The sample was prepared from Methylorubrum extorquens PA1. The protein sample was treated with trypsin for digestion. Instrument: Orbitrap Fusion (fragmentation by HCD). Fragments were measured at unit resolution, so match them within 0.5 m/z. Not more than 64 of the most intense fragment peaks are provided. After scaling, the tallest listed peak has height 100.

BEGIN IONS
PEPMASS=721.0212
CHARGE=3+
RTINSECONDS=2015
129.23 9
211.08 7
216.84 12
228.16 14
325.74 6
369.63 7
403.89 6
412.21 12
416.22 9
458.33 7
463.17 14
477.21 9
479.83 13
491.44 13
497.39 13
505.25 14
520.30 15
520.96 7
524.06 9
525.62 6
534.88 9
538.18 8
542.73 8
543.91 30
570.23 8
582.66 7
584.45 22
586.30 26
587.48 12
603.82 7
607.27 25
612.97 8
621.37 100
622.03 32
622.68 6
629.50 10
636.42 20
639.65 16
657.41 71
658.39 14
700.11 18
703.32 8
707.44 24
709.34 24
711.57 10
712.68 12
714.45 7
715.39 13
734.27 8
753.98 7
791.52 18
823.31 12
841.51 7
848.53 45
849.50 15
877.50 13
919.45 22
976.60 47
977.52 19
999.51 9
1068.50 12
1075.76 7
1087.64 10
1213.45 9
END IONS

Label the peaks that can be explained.
ion	m/z
y1-H2O	129.23
y5	463.17
y12-H2O 2+	479.83
y6	520.30
b11 2+	543.91
b12-H2O 2+	584.45
b5	586.30
b5 13C	587.48
b13-H2O 2+	612.97
y7	621.37
b13 2+	622.03
b14 2+ or b6	657.41
b16 2+	714.45
p-H2O 3+	715.39
y9	791.52
b8	841.51
y10	848.53
y10 13C	849.50
y11	919.45
y12	976.60
y12 13C	977.52
b10	999.51
b11-H2O	1068.50
y13	1075.76

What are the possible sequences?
{"DRNEAAPSTGSVGAGGLTGSGATK": 0.99}

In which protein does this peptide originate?
Uncharacterized protein (TK0001_3558, A0A2N9ASL3), residues 39 to 62.